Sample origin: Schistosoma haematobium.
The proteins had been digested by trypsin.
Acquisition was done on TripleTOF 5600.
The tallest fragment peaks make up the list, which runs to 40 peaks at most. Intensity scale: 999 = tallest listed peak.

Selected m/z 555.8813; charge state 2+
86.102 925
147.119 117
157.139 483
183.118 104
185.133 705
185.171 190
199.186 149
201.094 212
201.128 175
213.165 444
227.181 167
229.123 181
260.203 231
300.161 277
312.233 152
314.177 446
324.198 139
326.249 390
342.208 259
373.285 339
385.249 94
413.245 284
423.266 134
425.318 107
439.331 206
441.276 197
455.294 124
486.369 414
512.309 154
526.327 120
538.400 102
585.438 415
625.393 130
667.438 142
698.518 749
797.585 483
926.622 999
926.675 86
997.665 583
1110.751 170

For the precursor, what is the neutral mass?
1109.748 Da, i.e. (m/z − 1.00728) × 2.

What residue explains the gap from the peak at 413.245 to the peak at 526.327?
The difference is 113.082, which corresponds to leucine or isoleucine (L/I), residue mass 113.084.

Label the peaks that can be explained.
y2+ +IK 260.203
y3+ +L 373.285
y4+ +I 486.369
y5+ +V 585.438
y6+ +L 698.518
y7+ +V 797.585
y8+ +E 926.622
y9+ +A 997.665
b3+ +IAE 314.177
b4+ +V 413.245
b5+ +L 526.327
b6+ +V 625.393
a4+ 385.249
p+ 1110.751
int(VLV) 312.233
int(VLVI) 425.318
int(LVIL) 439.331
int(EVLV) 441.276

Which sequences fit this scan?
IAEVLVILIK
Probability: 99%

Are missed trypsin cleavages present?
There are none.

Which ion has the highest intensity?
m/z 926.622: y8+, the last 8 residues (EVLVILIK), charge 1+.